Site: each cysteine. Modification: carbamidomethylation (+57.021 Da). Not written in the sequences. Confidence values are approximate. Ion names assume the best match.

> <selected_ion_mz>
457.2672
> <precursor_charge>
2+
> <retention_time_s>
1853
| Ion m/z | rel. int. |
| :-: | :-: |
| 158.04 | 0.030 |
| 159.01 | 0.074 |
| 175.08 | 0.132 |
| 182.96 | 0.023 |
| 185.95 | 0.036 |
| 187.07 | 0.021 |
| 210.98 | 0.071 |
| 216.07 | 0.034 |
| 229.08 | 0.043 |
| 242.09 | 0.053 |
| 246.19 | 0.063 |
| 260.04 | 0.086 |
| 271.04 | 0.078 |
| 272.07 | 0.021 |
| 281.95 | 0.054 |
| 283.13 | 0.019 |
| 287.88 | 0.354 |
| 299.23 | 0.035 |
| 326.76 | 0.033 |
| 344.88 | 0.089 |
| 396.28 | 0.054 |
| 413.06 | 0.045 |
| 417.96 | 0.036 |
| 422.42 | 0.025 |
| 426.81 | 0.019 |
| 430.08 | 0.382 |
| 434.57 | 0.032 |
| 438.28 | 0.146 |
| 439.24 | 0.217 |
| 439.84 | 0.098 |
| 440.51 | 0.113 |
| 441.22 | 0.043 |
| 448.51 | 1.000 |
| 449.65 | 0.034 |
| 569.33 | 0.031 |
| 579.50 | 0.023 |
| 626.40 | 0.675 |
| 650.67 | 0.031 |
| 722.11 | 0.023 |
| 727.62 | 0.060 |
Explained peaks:
- precursor-H2O²⁺, 448.51
- y6, 626.40
- b2, 287.88
- y4-NH3, 439.24
- y4-H2O, 438.28
- y1, 175.08
- b3, 344.88
- a2, 260.04
- y2, 246.19
- y5, 569.33
- y1-NH3, 158.04
Suggested sequence: WTGIPLAR
Est. probability: 99%
Could also be: none
Share of listed intensity explained: 64%
Bond coverage: 4 of 7
Protein match: ATPase AAA-2 domain protein (Amuc_0059, B2ULB6)
Residues: 512-519
Organism: Akkermansia muciniphila

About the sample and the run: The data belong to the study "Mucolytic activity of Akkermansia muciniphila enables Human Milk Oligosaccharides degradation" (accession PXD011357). Sampled organism(s): Akkermansia muciniphila ATCC BAA-835. Recorded for this sample: strain: Muc T (ATCC BAA-835); material: cells; genotype: wild type; medium: basal medium with 0.5% purified mucin; time: 15 h. The protease used was trypsin. Mass spectrometer: LTQ Orbitrap. Fragmentation method: CID. MS2 resolution: low (0.5 m/z tolerance).